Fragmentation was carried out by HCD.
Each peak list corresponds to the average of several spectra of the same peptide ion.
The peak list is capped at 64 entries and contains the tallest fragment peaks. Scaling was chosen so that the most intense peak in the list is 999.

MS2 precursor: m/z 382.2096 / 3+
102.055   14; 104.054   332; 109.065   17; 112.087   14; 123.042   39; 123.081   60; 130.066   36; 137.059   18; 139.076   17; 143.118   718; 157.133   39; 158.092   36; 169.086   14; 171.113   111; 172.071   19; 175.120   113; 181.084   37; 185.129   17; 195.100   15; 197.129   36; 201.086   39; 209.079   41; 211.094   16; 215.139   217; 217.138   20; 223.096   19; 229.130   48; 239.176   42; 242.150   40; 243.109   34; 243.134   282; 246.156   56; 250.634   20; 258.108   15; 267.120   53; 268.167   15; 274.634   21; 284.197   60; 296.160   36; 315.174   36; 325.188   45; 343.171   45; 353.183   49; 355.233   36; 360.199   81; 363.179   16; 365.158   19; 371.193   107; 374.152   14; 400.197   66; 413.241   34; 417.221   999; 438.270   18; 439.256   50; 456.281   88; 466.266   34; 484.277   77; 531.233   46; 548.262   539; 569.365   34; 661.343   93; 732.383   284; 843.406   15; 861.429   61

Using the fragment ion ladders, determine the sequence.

Precursor neutral mass is 1143.607 Da (m/z 382.2096, charge state 3+).

Take water plus a proton (19.018) as the start and read the y series from the C-terminus:
y1 175.120: +156.102 = R
y2 246.156: +71.036 = A
y3 360.199: +114.043 = N
y4 417.221: +57.022 = G
y5 548.262: +131.041 = M
y6 661.343: +113.081 = L/I
y7 732.383: +71.040 = A
y8 861.429: +129.046 = E
Difference between MH+ and the last y ion: 283.19 = a gap that this step does not resolve

b-ion series, N-terminus onward, starting at 1.007 (a proton):
b2 171.113: +170.106 = a gap, perhaps A + V, or G + L/I
b3 284.197: +113.084 = L/I
b4 413.241: +129.044 = E
b5 484.277: +71.036 = A

Sequence with mass gaps: <170.106>LEALMGNAR. Read L as L or I.

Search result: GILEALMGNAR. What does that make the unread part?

170.106 = GI (calculated 170.106)
Whole peptide: calculated 1143.607 Da, measured 1143.607.

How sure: confident
Explained peaks: 175.12 -> y1, 246.16 -> y2, 360.20 -> y3, 417.22 -> y4, 548.26 -> y5, 274.63 -> y5²⁺, 661.34 -> y6, 732.38 -> y7, 861.43 -> y8, 171.11 -> b2, 284.20 -> b3, 413.24 -> b4, 484.28 -> b5, 158.09 -> y1-NH3, 229.13 -> y2-NH3, 343.17 -> y3-NH3, 400.20 -> y4-NH3, 531.23 -> y5-NH3, 466.27 -> b5-H2O, 143.12 -> a2, 456.28 -> a5, 157.13 -> int. AL-CO, 172.07 -> int. GN, 185.13 -> int. AL, 201.09 -> int. EA, 215.14 -> int. LE-CO, 243.11 -> int. GNA, 243.13 -> int. LE, 374.15 -> int. MGNA, 102.06 -> imm. E, 104.05 -> imm. M, 112.09 -> imm. R-NH3